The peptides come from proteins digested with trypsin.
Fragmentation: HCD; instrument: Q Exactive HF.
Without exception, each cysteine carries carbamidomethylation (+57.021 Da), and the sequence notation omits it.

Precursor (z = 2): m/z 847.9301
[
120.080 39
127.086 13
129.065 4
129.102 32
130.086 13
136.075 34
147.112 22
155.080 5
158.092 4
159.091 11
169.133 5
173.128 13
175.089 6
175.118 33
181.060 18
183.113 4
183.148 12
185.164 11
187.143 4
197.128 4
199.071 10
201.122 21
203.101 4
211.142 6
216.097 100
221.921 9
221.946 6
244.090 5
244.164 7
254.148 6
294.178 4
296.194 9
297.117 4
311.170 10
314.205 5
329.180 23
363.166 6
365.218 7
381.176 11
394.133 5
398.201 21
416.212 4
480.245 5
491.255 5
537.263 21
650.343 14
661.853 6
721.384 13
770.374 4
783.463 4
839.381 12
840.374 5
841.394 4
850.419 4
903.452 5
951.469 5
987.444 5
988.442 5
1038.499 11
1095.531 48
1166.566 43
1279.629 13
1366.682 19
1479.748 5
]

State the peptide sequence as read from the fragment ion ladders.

The precursor's neutral mass is 1693.846 Da, given m/z 847.9301 and charge 2+.

y series (read from the C-terminus; start 19.018, water plus a proton):
y1 147.112: +128.094 = K
y2 294.178: +147.066 = F
y3 365.218: +71.040 = A
y4 480.245: +115.027 = D
y5 537.263: +57.018 = G
y6 650.343: +113.080 = L/I
y7 721.384: +71.041 = A
y8 850.419: +129.035 = E
y9 951.469: +101.050 = T
y10 1038.499: +87.030 = S
y11 1095.531: +57.032 = G
y12 1166.566: +71.035 = A
y14 1366.682: +200.116 = tentatively L/I + S, or T + V, order unknown
y15 1479.748: +113.066 = L/I
From the last y ion to the intact peptide (MH+): 215.10 = tentatively N + T, or Q + S, order unknown

b series, N-terminal residue first, counted from a proton (1.007):
b2 216.097: +215.090 = tentatively N + T, or Q + S, order unknown
b3 329.180: +113.083 = L/I
b4 416.212: +87.032 = S

Joining the ladders at b 416.212 and y 1166.566: 113.08 = L/I

The steps fix [215.090]LSLAGSTEALGDAFK, where a mass stands for residues that they leave open. Any L could be I.

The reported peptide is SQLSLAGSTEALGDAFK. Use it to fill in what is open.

SQ accounts for the 215.090 gap (calc. 215.091).
Calculated mass 1693.852 Da; observed 1693.846 Da.

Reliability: 0.99
Labelled peaks: 216.10 -> b2, 1095.53 -> y11, 1166.57 -> y12, 120.08 -> imm. F, 129.10 -> y1-18, 329.18 -> b3, 147.11 -> y1, 537.26 -> y5, 201.12 -> internal LS, 398.20 -> b4-18, 1366.68 -> y14, 650.34 -> y6, 173.13 -> internal LS-28, 130.09 -> y1-17, 1279.63 -> y13, 721.38 -> y7, 1038.50 -> y10, 199.07 -> b2-17, 311.17 -> b3-18, 296.19 -> internal LSL-18, 365.22 -> y3, 951.47 -> y9, 244.09 -> internal GDA, 1479.75 -> y15, 314.21 -> internal LSL, 480.25 -> y4, 850.42 -> y8, 294.18 -> y2, 183.11 -> internal LS-18, 416.21 -> b4, 129.07 -> internal AG